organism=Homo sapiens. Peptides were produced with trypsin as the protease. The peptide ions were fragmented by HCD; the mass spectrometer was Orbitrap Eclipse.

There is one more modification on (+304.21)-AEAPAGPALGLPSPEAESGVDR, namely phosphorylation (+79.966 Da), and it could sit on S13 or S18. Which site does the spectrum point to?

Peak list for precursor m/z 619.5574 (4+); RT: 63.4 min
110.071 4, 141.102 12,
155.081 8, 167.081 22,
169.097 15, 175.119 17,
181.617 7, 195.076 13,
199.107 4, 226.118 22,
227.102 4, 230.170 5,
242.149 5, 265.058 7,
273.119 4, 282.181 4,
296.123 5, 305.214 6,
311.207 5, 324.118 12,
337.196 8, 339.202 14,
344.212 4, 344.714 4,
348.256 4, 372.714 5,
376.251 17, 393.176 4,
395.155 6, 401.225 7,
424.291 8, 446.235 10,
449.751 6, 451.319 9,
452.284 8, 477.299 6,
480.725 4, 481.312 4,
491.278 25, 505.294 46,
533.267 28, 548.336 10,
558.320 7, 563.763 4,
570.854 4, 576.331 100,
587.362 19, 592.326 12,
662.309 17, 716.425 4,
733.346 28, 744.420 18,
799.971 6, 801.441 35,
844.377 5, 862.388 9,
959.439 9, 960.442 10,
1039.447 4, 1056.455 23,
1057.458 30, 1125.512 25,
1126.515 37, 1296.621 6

So it is S13: (+304.21)-AEAPAGPALGLPS(+79.97)PEAESGVDR. The observation of y5 at 533.267, y6 at 662.309 and y7 at 733.346 is consistent with S13 and inconsistent with S18.

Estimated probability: 99%
What each peak is: 141.10: AP-CO internal | 155.08: GP internal | 169.10: AP internal | 175.12: y1 | 199.11: PE-CO internal | 226.12: PAG internal | 227.10: PE internal | 242.15: ALG internal | 265.06: PS(+79.97) internal | 273.12: y2-NH3 | 282.18: PAL internal | 305.21: cleaved tag | 339.20: GPAL internal | 348.26: a1 | 376.25: b1 | 446.24: y4 | 452.28: PALGL internal | 477.30: a2 | 505.29: b2 | 533.27: y5 | 548.34: a3 | 558.32: b3-H2O | 576.33: b3 | 662.31: y6 | 716.43: a5 | 733.35: y7 | 744.42: b5 | 801.44: b6 | 844.38: y8-H2O | 862.39: y8 | 959.44: y9 | 960.44: y9 13C | 1125.51: y11-H3PO4